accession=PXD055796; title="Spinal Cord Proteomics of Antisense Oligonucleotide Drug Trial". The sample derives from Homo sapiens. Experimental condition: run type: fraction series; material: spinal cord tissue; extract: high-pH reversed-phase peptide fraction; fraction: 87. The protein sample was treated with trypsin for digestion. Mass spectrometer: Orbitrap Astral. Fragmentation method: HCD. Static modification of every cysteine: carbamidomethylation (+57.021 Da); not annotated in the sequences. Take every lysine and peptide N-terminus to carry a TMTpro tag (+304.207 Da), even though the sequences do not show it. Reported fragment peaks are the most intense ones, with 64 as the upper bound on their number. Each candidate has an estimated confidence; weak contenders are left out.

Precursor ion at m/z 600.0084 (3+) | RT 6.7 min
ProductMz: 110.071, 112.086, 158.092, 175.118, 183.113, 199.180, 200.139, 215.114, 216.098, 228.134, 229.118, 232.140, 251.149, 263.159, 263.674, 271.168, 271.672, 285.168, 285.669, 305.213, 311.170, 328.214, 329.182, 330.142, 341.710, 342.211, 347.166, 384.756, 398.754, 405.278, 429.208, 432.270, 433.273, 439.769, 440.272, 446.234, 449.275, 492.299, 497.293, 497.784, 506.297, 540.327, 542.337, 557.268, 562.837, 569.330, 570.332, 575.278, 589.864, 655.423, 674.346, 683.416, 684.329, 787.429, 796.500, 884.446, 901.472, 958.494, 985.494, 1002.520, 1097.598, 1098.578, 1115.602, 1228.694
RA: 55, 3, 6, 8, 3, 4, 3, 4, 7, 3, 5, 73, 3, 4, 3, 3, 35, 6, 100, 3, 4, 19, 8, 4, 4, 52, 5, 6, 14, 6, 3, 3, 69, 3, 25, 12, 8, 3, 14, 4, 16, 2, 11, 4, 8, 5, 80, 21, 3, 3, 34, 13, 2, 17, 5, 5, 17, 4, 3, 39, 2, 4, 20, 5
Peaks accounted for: 110.071 [immonium H] | 112.086 [immonium R-NH3] | 158.092 [y1-NH3+] | 175.118 [y1+] | 200.139 [int. NL-CO] | 215.114 [y2-NH3+] | 216.098 [int. TN] | 228.134 [int. NL] | 229.118 [int. VE] | 232.140 [y2+] | 251.149 [int. HL] | 285.669 [b2++] | 305.213 [tag ion] | 311.170 [int. LTN-H2O] | 329.182 [int. LTN] | 330.142 [y3-NH3+] | 342.211 [b3++] | 347.166 [y3+] | 398.754 [b4++] | 405.278 [a1+] | 429.208 [y4-NH3+] | 433.273 [b1+] | 440.272 [b5-H2O++] | 446.234 [y4+] | 449.275 [b5++] | 497.293 [b6-H2O++] | 497.784 [b6-NH3++] | 506.297 [b6++] | 542.337 [a2+] | 557.268 [y5-H2O+] | 562.837 [b7++] | 570.332 [b2+] | 575.278 [y5+] | 655.423 [a3+] | 674.346 [y6+] | 683.416 [b3+] | 787.429 [y7+] | 796.500 [b4+] | 884.446 [y8-NH3+] | 901.472 [y8+] | 985.494 [y9-NH3+] | 1002.520 [y9+] | 1097.598 [y10-H2O+] | 1098.578 [y10-NH3+] | 1115.602 [y10+] | 1228.694 [y11+]
Rank 1: QHLLTNLVEVDGR
Confidence in the match: 99%
Elemental formula: C72[13C]7H133N21[15N]2O24
Calculated monoisotopic mass: 1797.0069 Da
Precursor mass error: -2.0 ppm
Cleavages seen: 12 of 12
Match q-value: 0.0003
Observed mass: 1797.003 Da